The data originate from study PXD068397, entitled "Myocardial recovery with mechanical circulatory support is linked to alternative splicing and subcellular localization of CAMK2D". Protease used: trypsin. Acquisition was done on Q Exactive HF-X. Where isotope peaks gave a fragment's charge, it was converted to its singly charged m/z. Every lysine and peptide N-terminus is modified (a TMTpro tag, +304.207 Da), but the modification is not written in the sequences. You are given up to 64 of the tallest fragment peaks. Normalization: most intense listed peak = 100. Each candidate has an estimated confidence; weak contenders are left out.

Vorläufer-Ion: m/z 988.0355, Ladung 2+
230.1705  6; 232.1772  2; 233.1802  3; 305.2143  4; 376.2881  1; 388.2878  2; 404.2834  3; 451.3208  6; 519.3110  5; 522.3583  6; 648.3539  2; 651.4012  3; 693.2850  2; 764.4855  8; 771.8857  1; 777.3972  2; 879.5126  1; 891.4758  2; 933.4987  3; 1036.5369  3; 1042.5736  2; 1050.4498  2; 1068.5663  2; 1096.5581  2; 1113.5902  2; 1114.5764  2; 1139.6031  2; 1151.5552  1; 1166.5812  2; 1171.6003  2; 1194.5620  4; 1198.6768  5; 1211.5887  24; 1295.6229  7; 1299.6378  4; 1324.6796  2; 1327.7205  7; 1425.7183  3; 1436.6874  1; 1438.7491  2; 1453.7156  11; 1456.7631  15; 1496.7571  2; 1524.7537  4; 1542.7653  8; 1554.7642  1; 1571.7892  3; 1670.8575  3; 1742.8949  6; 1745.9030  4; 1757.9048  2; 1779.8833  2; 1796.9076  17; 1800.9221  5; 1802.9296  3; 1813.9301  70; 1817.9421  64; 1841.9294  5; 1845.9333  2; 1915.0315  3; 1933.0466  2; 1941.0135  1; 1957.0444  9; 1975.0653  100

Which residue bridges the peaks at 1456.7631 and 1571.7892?
gap=115.0261; residue=aspartate (D); residue mass=115.0269

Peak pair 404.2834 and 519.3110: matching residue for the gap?
The gap equals 115.0276 and corresponds to aspartate (D), which has a residue mass of 115.0269.

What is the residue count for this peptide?
Peptide length = 11 residues.

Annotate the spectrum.
305.21 → cleaved tag
376.29 → a1
404.28 → b1
451.32 → y1
519.31 → b2
522.36 → y2
648.35 → b3
651.40 → y3
764.49 → y4
777.40 → b4
879.51 → y5
933.50 → b5
1042.57 → y6
1068.57 → a6
1096.56 → b6
1194.56 → b7-NH3
1198.68 → y7
1211.59 → b7
1324.68 → b8
1327.72 → y8
1425.72 → a9
1436.69 → b9-NH3
1438.75 → y9-H2O
1453.72 → b9
1456.76 → y9
1496.76 → a10
1524.75 → b10
1554.76 → y10-NH3
1571.79 → y10
1975.07 → precursor

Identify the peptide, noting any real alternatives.
VDEERYDIEAK
ID confidence: confident, 99%

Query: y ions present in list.
y1, y2, y3, y4, y5, y6, y7, y8, y9 and y10.

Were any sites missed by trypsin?
1, namely after R5.

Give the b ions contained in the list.
b1, b2, b3, b4, b5, b6, b7, b8, b9 and b10.